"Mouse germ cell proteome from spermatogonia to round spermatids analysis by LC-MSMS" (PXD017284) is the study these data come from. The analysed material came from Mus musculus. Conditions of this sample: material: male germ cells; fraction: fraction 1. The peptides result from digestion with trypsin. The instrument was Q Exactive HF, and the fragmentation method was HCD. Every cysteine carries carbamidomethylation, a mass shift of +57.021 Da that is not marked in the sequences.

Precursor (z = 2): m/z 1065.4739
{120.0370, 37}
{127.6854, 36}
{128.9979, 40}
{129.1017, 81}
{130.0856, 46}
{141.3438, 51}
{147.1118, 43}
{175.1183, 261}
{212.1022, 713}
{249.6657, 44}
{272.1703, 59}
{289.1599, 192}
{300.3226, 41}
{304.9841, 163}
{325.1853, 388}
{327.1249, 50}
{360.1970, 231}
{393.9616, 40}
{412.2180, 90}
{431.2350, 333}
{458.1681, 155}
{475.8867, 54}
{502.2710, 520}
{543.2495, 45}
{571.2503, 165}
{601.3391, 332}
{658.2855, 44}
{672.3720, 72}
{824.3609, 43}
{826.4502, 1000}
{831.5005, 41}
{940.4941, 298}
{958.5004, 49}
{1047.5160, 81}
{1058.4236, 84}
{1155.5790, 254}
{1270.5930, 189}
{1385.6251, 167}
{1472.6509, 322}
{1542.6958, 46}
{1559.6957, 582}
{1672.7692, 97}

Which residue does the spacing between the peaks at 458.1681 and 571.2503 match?
The peaks are 113.0822 apart, matching leucine or isoleucine (L/I) with residue mass 113.0841.

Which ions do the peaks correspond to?
175.1183  y1
212.1022  int. PN
289.1599  y2
325.1853  int. PNL
360.1970  y3
412.2180  int. PNLS
431.2350  y4
458.1681  b4
502.2710  y5
571.2503  b5
601.3391  y6
658.2855  b6
672.3720  y7
826.4502  y9
940.4941  y10
1155.5790  y12
1270.5930  y13
1385.6251  y14
1472.6509  y15
1559.6957  y16
1672.7692  y17

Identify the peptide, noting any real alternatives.
- MDPNLSSDDSQNPGAVAAANR (secure)

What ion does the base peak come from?
m/z 826.4502 = y9; the last 9 residues (PGAVAAANR), charge 1+.

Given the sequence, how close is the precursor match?
Theoretical m/z 1065.4795; mass error -5.2 ppm.

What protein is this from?
X-linked lymphocyte-regulated protein 3A (Xlr3a, Q60595), residues 18 to 38 (not unique: other genes encoding it, 2).